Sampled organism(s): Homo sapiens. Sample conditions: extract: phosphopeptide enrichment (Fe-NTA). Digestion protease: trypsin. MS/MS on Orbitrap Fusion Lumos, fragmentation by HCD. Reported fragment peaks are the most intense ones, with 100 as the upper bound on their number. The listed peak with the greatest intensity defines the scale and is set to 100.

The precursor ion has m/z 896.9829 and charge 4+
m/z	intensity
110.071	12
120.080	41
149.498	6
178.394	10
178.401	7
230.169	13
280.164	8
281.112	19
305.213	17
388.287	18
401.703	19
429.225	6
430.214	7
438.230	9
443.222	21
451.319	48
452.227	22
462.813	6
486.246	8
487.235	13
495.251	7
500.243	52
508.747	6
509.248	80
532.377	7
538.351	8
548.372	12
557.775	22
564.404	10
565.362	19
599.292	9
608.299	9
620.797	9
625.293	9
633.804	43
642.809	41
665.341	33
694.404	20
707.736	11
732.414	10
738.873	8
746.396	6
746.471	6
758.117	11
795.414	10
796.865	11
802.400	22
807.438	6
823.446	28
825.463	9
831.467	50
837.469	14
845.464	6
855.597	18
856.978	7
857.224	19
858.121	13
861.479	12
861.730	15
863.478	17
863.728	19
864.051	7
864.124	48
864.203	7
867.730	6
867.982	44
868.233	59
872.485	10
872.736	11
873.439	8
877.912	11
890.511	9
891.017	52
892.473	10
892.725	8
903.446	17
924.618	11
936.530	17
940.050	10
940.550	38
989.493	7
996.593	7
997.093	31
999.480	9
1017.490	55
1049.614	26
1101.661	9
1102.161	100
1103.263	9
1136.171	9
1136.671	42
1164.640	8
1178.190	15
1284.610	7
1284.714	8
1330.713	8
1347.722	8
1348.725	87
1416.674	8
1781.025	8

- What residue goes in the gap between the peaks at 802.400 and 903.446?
  Gap of 101.046 observed, consistent with residue mass 101.048 for threonine (T).

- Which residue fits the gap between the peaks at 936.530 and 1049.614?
  gap=113.084; residue=leucine or isoleucine (L/I); residue mass=113.084

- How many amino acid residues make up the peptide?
  24 amino acid residues.

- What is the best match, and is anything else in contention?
  - (+304.21)-TGSDHTNPTS(+79.97)PLLVK(+304.21)PSDLLEENK(+304.21) [95%]

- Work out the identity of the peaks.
  451.319 = y1+ +K(+304.21) | 565.362 = y2+ +N | 694.404 = y3+ +E | 823.446 = y4+ +E | 936.530 = y5+ +L | 1049.614 = y6+ +L | 1164.640 = y7+ +D | 1348.725 = y9+ +PS | 1781.025 = y10+ +K(+304.21) | 891.017 = y10++ | 940.550 = y11++ +V | 997.093 = y12++ +L | 1102.161 = y14++ +PL | 1284.714 = y17++ +PTS(+79.97) | 665.341 = b4+ | 802.400 = b5+ +H | 401.703 = b5++ | 903.446 = b6+ +T | 452.227 = b6++ | 1017.490 = b7+ +N | 509.248 = b7++ | 557.775 = b8++ +P | 608.299 = b9++ +T | 796.865 = b12++ +S(+79.97)PL | 746.396 = b15+++ +LVK(+304.21) | 1330.713 = y9-H2O+ | 1136.671 = y15-H3PO4++ | 443.222 = b6-H2O++ | 999.480 = b7-H2O+ | 500.243 = b7-H2O++ | 599.292 = b9-H2O++ | 1284.610 = b10-H3PO4+ | 642.809 = b10-H3PO4++ | 989.493 = a7+ | 872.485 = parent-H3PO4++++ | 892.473 = parent-H2O++++ | 892.725 = parent-NH3++++ | 532.377 = VK(+304.21) internal | 732.414 = K(+304.21)PSD internal | 855.597 = PLLVK(+304.21) internal | 110.071 = imm H | 305.213 = intact tag | 872.736 = parent-H3PO4++++ iso1

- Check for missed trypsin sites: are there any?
  No missed sites.

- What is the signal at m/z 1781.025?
  The signal at m/z 1781.025 corresponds to y10+, namely the last 10 residues (KPSDLLEENK), charge 1+.